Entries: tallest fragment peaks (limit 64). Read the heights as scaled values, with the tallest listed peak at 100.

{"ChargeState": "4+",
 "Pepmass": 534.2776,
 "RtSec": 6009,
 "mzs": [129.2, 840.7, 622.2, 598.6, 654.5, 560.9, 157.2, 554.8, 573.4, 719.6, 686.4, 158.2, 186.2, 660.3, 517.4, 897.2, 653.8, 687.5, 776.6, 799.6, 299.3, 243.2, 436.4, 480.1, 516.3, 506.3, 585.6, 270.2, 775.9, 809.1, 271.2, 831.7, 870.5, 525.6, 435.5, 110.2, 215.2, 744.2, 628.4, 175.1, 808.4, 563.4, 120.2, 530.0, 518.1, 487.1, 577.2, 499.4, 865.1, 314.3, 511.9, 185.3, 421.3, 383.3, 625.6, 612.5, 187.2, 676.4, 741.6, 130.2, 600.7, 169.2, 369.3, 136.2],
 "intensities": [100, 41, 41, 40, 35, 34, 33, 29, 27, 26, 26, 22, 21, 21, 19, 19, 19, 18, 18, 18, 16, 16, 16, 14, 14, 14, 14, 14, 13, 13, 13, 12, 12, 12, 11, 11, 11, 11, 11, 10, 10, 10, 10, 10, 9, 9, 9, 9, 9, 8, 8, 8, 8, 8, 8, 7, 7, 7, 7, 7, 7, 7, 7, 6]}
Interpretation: GVNAIELMHDAIGHIM(+15.99)QLR (prob. 99%)
Mods: oxidation on M16
Elemental formula: C91H152N28O27S2
Calculated mass: 2133.0823 Da
Mass error: -0.5 ppm
Matched intensity: 48%
Cleavages seen: 12 of 18
Fragment matches:
110.2  imm. H
129.2  a2
157.2  b2
175.1  y1
243.2  a3
270.2  y2-H2O
480.1  y12+++
530.0  p-H2O++++
560.9  y14+++
563.4  y4
585.6  y10++
598.6  y15+++
622.2  y16+++
653.8  y11++
660.3  y17+++
676.4  y5
719.6  y12++
775.9  y13++
840.7  y14++
870.5  y7
897.2  y15++

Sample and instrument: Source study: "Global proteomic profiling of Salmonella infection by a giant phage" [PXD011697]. The sample under study is from Salmonella phage SPN3US. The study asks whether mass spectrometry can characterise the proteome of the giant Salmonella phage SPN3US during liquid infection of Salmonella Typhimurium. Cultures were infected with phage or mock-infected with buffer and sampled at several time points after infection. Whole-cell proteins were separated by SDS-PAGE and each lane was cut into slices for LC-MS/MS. Sample details: material: cells; medium: M9CA medium with glucose. Proteins were proteolysed with trypsin. Source instrument: Orbitrap Fusion Lumos. Low-resolution MS/MS; allow 0.5 m/z on fragment masses.